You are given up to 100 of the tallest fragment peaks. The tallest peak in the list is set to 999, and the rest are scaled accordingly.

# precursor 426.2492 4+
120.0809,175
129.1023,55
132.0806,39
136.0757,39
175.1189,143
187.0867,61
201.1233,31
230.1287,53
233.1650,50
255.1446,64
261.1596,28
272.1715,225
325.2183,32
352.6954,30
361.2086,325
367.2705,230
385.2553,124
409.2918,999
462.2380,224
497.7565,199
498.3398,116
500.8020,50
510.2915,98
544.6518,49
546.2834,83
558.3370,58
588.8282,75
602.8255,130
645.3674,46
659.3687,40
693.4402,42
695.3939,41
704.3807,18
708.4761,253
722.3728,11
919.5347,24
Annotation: 175.12 is y1 | 255.14 is y2-NH3 | 272.17 is y2 | 385.26 is y3 | 497.76 is b9²⁺ | 498.34 is y4 | 546.28 is b10²⁺ | 602.83 is b11²⁺ | 659.37 is b12²⁺ | 708.48 is y6
Ranking:
1) ASDPVRRPDPLILPR, 90%
Explained intensity: 32%
Backbone bonds with an ion: 6 of 14
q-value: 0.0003
Protein: Zinc finger protein GLI2 (Gli2, Q0VGT2)
Location: 955-969
Precursor neutral mass: 1700.968 Da

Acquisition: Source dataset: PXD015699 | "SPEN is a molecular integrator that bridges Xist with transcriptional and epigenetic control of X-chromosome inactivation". Organism(s): Mus musculus. Recorded for this sample: material: nuclear extract; extract: GFP-trap immunoprecipitate. Enzyme used for proteolysis: trypsin. Mass spectrometer: Q Exactive HF-X. Fragmentation method: HCD.